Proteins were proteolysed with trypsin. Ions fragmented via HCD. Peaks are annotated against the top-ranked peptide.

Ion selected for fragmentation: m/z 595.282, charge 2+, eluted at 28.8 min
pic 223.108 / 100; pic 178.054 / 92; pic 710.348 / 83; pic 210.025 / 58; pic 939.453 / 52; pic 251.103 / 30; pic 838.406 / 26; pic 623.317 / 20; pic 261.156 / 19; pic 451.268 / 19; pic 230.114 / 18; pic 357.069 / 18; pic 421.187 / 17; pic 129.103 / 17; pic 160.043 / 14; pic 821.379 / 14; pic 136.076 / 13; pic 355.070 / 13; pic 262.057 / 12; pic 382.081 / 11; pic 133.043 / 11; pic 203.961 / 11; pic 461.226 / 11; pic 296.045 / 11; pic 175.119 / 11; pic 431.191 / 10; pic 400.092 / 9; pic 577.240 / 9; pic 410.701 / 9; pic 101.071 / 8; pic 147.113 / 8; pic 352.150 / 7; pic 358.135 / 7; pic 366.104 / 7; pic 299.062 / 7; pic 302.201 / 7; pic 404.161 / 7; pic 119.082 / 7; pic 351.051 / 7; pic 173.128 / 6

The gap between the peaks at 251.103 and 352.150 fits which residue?
That is a gap of 101.047, so it matches threonine (T) (residue mass 101.048).

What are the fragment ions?
223.108 a2; 710.348 y6; 939.453 y8; 251.103 b2; 838.406 y7; 623.317 y5; 451.268 y3; 230.114 int TQ; 821.379 y7-NH3; 136.076 imm. Y; 461.226 y8-H2O 2+; 175.119 y1; 410.701 y7-H2O 2+; 101.071 imm. Q; 352.150 b3

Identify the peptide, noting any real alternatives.
1. SYTQSGDLYR, probability 0.90

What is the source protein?
Zinc finger and BTB domain-containing protein 3 (ZBTB3, Q9H5J0), residues 508 to 517.